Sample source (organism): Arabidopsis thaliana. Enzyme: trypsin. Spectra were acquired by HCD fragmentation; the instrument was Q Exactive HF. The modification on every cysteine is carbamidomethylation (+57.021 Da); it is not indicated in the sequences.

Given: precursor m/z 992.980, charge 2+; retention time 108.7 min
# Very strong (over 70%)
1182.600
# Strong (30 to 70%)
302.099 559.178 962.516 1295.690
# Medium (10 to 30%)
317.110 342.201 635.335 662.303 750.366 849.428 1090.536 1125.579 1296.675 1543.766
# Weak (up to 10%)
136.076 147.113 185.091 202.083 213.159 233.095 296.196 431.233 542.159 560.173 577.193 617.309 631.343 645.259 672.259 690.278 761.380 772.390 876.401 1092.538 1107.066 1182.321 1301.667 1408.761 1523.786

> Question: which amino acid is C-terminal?
K, lysine.

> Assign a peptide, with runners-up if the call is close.
EMSNDLLGYIVDNSSSLK (secure, 99%)

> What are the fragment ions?
| m/z | ion |
|---|---|
| 147.113 | y1 |
| 635.335 | y6 |
| 750.366 | y7 |
| 849.428 | y8 |
| 962.516 | y9 |
| 1125.579 | y10 |
| 1182.600 | y11 |
| 1295.690 | y12 |
| 1408.761 | y13 |
| 1523.786 | y14 |
| 577.193 | b5 |
| 690.278 | b6 |
| 559.178 | b5-H2O |
| 233.095 | a2 |
| 202.083 | internal SN |
| 213.159 | internal IV |
| 317.110 | internal SND |
| 342.201 | internal DLL |
| 136.076 | imm(Y) |

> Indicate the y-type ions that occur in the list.
y1, y6, y7, y8, y9, y10, y11, y12, y13 and y14.

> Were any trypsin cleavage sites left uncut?
The peptide contains none.

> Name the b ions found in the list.
b5 and b6.